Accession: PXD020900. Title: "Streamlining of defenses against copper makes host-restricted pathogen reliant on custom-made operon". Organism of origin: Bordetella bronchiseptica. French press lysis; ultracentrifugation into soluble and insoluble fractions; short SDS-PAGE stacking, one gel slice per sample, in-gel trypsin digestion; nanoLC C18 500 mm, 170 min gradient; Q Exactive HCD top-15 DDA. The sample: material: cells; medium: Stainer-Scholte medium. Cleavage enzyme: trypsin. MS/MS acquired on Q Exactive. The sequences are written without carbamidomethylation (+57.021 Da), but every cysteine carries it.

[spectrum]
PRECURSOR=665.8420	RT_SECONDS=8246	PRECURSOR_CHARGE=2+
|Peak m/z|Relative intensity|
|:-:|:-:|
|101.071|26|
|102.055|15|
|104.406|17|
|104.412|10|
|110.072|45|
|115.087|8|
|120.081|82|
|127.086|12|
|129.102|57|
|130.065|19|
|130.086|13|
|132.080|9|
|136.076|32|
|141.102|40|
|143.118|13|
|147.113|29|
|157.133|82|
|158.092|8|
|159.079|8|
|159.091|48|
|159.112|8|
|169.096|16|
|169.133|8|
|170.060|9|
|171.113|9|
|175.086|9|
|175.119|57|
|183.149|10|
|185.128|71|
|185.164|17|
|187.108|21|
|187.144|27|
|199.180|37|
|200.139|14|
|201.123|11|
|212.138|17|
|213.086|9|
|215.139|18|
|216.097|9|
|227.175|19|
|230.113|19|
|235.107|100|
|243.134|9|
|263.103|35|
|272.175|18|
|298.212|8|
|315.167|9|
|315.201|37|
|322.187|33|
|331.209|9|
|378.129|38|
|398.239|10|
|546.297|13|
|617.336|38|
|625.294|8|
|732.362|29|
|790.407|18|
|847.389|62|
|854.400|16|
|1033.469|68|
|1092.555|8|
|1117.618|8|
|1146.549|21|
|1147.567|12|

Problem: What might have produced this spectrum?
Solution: AIIWDDASQGVR
Confidence: 0.99

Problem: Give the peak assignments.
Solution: y1 175.119, y3 331.209, y5 546.297, y6 617.336, y7 732.362, y8 847.389, y9 1033.469, y10 1146.549, b2 185.128, b3 298.212, y1-NH3 158.092, b8-H2O 854.400, a2 157.133, Q immonium 101.071, W immonium 159.091

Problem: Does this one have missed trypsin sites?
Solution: None present.

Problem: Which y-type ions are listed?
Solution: y1, y3, y5, y6, y7, y8, y9 and y10.